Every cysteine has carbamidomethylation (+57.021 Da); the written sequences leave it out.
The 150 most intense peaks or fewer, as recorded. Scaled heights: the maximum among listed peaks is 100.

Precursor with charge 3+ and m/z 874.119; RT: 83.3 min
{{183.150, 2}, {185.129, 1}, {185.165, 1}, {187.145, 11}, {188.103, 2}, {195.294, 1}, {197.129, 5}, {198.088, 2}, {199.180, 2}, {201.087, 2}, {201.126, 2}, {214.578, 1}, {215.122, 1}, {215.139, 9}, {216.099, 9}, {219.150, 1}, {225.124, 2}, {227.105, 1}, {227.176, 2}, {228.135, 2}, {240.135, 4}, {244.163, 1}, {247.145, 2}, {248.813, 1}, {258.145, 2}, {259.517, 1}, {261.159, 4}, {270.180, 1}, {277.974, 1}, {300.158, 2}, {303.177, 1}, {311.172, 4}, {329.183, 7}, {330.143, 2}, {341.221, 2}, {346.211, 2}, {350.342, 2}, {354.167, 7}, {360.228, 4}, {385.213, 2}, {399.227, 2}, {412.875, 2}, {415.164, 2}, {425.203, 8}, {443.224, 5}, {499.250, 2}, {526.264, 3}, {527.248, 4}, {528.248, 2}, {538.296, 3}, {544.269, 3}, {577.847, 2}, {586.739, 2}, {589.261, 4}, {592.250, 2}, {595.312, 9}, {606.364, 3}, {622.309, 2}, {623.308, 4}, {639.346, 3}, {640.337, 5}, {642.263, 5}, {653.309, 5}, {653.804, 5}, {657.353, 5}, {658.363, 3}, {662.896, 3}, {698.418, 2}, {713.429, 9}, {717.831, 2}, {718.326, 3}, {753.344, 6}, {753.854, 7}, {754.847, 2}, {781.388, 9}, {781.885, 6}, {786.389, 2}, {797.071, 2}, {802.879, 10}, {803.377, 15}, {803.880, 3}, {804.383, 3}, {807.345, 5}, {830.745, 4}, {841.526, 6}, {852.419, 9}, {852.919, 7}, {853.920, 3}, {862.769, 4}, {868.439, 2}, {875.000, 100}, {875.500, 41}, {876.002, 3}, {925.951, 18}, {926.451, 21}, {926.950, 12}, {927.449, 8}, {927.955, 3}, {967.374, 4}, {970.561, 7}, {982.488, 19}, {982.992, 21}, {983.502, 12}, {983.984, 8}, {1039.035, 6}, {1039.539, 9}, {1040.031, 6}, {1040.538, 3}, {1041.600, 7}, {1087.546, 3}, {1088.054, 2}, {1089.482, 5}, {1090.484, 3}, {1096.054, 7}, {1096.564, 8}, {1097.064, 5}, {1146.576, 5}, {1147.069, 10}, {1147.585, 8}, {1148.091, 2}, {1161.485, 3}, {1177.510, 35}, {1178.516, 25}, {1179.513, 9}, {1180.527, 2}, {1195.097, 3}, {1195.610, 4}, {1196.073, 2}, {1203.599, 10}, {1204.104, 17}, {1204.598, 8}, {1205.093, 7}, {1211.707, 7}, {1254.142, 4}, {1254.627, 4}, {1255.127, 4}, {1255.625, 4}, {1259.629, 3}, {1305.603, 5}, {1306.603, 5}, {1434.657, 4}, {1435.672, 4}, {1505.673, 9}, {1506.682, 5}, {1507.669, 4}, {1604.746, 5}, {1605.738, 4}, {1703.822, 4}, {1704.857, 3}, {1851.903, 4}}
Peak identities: y3 at 303.177, y5 at 592.250, y7 at 807.345, y8 at 967.374, y10 at 1177.510, y10^2+ at 589.261, y11 at 1305.603, y11^2+ at 653.309, y12 at 1434.657, y12^2+ at 717.831, y13 at 1505.673, y13^2+ at 753.344, y14 at 1604.746, y14^2+ at 802.879, y15 at 1703.822, y15^2+ at 852.419, y16^2+ at 925.951, y17^2+ at 982.488, y18^2+ at 1039.035, y19^2+ at 1096.054, y20^2+ at 1146.576, y21^2+ at 1203.599, y22^2+ at 1254.142, b2 at 215.139, b3 at 329.183, b5 at 544.269, b6 at 657.353, b21^2+ at 1195.097, y19-17^2+ at 1087.546, b2-18 at 197.129, b3-18 at 311.172, b5-18 at 526.264, b5-17 at 527.248, b6-18 at 639.346, b6-17 at 640.337, a2 at 187.145, precursor-17^3+ at 868.439, internal TN-28 at 188.103, internal TN-18 at 198.088, internal LL-28 at 199.180, internal AE at 201.087, internal TN at 216.099, internal FV-28 at 219.150, internal LL at 227.176, internal NL at 228.135, internal EK-18 at 240.135, internal FV at 247.145, internal EK at 258.145, internal LF at 261.159, internal VVA at 270.180, internal VAE at 300.158, internal NTN at 330.143, internal NLL at 341.221, internal FVV at 346.211, internal LFV at 360.228, internal VVAE at 399.227, internal NTNL at 443.224, b5-17 isotope at 528.248, y11^2+ isotope at 653.804, y14^2+ isotope at 803.377, y14^2+ 2nd isotope at 803.880, y14^2+ 3rd isotope at 804.383, y15^2+ isotope at 852.919, y16^2+ isotope at 926.451, y16^2+ 2nd isotope at 926.950, y16^2+ 3rd isotope at 927.449, y17^2+ isotope at 982.992, y17^2+ 2nd isotope at 983.502, y18^2+ isotope at 1039.539, y19-17^2+ isotope at 1088.054, y19^2+ isotope at 1096.564, y19^2+ 2nd isotope at 1097.064, y20^2+ isotope at 1147.069, y10 isotope at 1178.516, y10 2nd isotope at 1179.513, y10 3rd isotope at 1180.527, y21^2+ isotope at 1204.104, y21^2+ 2nd isotope at 1204.598, y21^2+ 3rd isotope at 1205.093, y11 isotope at 1306.603, y12 isotope at 1435.672, y13 isotope at 1506.682, y14 isotope at 1605.738
Putative IDs:
1. LTNTNLLFVVAEKPLCSQCEAGR (prob. 99%)
Theoretical neutral mass: 2619.3149 Da
Intensity explained: 59%
Backbone bonds with an ion: 18 of 22
From protein: Voltage-dependent calcium channel subunit alpha-2/delta-2 (Cacna2d2, Q6PHS9)
Location: 1050-1072
Organism: Mus musculus

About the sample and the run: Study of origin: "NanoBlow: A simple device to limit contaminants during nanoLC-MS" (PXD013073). The sample analysed here came from Mus musculus. The study tests a simple gas-curtain device (NanoBlow) that keeps contaminant ions out of the mass spectrometer inlet during nanoLC-MS. A mouse brain tryptic digest was injected repeatedly at two peptide loads to follow contaminant build-up and peptide identifications over many injections. Recorded for this sample: material: brain tryptic digest; dose: 100 ng peptide injected. Proteins were subjected to digestion with trypsin. Spectra from Q Exactive, fragmentation method HCD.